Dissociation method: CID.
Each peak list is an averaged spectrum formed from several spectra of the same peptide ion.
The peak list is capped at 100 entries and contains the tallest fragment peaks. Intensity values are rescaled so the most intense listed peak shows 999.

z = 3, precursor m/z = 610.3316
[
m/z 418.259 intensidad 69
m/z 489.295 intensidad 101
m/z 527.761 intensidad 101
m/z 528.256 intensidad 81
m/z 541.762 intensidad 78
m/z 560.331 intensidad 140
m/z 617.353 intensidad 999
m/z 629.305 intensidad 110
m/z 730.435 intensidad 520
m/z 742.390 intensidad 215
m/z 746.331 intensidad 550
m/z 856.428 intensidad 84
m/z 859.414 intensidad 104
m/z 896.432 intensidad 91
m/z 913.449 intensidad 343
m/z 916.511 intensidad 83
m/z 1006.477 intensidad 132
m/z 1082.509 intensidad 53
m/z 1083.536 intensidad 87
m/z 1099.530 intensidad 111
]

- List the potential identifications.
  KLEEELNGWLGAAGLTK
Estimated confidence: 0.99
Runners-up: none found

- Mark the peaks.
  y4 418.259, y5 489.295, y6 560.331, y7 617.353, b5 629.305, y8 730.435, b6 742.390, b7 856.428, b8 913.449, y9 916.511, b9-NH3 1082.509, b9 1099.530

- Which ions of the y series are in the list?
  y4, y5, y6, y7, y8 and y9.

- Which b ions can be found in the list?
  b5, b6, b7, b8 and b9.